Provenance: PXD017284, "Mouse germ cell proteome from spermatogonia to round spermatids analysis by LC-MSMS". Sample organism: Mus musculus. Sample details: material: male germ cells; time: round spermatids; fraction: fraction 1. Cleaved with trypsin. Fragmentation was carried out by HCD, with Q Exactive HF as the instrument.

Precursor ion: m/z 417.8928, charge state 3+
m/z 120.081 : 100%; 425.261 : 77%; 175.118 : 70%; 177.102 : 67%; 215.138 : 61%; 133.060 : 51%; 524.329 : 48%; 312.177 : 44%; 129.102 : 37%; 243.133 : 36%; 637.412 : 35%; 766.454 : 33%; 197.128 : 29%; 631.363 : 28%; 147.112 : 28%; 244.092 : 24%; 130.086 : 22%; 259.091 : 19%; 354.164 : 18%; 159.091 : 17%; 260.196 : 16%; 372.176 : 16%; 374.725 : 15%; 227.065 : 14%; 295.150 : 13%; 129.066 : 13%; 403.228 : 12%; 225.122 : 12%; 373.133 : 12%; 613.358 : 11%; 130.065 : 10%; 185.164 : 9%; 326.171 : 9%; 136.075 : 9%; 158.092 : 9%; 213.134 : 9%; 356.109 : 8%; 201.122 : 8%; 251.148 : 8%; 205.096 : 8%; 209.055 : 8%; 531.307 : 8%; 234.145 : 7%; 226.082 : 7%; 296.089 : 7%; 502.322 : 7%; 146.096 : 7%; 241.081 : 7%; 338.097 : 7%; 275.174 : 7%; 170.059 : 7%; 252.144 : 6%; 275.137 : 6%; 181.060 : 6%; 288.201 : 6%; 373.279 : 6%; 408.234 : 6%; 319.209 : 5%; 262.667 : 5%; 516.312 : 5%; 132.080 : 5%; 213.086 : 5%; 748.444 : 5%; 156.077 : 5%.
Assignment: DQEIELVIHR
ID confidence: 99%
Lower-ranked matches: none
Modifications: none; Protein: Centrosomal protein of 131 kDa (Cep131, Q62036); Taxon: Mus musculus
Assignments:
175.118 y1
312.177 y2
425.261 y3
213.134 y3^2+
524.329 y4
262.667 y4^2+
637.412 y5
319.209 y5^2+
766.454 y6
244.092 b2
373.133 b3
158.092 y1-17
295.150 y2-17
408.234 y3-17
748.444 y6-18
374.725 y6-18^2+
226.082 b2-18
227.065 b2-17
356.109 b3-17
354.164 internal-EIE-18
372.176 internal-EIE